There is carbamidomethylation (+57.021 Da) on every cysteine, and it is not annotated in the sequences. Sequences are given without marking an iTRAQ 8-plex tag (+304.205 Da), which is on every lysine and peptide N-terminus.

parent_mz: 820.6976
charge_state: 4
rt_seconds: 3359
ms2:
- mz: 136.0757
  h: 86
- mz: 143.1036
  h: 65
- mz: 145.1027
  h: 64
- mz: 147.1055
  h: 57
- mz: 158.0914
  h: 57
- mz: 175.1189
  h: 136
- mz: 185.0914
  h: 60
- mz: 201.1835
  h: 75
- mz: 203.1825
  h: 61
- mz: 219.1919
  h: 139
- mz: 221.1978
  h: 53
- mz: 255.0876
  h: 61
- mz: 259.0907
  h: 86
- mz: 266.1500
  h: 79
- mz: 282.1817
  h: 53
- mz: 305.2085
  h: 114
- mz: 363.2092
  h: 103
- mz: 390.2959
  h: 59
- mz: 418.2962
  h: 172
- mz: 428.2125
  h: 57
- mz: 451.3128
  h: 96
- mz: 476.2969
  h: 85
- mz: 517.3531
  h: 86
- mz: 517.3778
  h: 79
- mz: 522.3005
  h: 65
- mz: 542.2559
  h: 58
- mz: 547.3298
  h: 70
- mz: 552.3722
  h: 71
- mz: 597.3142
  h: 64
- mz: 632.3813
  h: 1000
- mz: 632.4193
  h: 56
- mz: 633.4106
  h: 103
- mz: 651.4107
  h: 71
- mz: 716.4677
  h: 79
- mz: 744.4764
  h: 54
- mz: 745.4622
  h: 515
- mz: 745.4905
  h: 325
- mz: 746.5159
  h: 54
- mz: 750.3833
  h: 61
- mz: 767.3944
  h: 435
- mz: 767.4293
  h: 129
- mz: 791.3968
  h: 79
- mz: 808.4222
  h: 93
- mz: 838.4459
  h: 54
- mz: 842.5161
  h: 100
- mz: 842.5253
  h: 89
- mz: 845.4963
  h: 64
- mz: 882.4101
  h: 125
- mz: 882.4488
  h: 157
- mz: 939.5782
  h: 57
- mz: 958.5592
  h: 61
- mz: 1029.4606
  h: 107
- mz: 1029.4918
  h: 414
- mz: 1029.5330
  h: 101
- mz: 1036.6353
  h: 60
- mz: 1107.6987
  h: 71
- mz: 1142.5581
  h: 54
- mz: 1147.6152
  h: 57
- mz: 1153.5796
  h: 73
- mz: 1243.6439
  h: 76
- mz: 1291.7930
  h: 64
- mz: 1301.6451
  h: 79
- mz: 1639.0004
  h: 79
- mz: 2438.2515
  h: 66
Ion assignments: y1 175.1189, y4 522.3005, y7 767.3944, y8 882.4488, y9 1029.4918, y11 1243.6439, y24 2438.2515, b1 418.2962, b3 632.3813, b4 745.4622, b5 842.5253, b6 939.5782, b7 1036.6353, b10 1291.7930, y1-17 158.0914, y7-17 750.3833, a1 390.2959, internal-PPA 266.1500, internal-PAL 282.1817, internal-PTTGA 428.2125
Peptide: IVDIPPPALAFNPTTGAGTIFDSGTVFTR (confidence 0.90)
Modifications: only the fixed ones; Formula: C144[13C]7H235N36[15N]O44; Monoisotopic mass: 3278.7494 Da; Mass error: +3.6 ppm; Matched intensity: 50%; Bond coverage: 13 of 28; Neutral mass: 3278.761 Da

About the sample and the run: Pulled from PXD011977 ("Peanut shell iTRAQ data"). Source species: Arachis hypogaea. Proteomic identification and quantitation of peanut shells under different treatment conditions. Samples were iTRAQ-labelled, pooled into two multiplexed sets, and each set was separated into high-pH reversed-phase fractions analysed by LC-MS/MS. The sample: run type: fraction series; material: shell; extract: high-pH reversed-phase peptide fraction; itraq channels: mixed treatment conditions. Enzyme used for proteolysis: trypsin. The mass spectrometer was TripleTOF 5600.